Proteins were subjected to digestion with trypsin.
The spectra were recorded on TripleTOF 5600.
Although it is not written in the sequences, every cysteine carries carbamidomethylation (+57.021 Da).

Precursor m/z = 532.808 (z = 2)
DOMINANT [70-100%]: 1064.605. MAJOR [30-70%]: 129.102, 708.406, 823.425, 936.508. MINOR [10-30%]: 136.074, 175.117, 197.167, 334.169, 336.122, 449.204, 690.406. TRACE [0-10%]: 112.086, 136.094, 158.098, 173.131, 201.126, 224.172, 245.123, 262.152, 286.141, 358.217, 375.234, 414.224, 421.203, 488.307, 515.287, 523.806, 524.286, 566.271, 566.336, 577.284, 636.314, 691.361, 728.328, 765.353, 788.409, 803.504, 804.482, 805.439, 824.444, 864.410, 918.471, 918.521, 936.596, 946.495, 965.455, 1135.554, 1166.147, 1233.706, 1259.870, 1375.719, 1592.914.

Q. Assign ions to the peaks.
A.
175.12 y1 +R
262.15 y2 +S
375.23 y3 +L
708.41 y6 +GYL
823.43 y7 +D
936.51 y8 +L
245.12 y2-NH3
690.41 y6-H2O
918.52 y8-H2O
224.17 b2-H2O
523.81 precursor-H2O²⁺
524.29 precursor-NH3²⁺
1064.61 precursor
286.14 int LDG
449.20 int LDGY
112.09 imm. R-NH3
136.07 imm. Y

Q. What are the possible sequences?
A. KLDGYLLSR [firm, 99%]

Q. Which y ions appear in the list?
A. y1, y2, y3, y6, y7 and y8.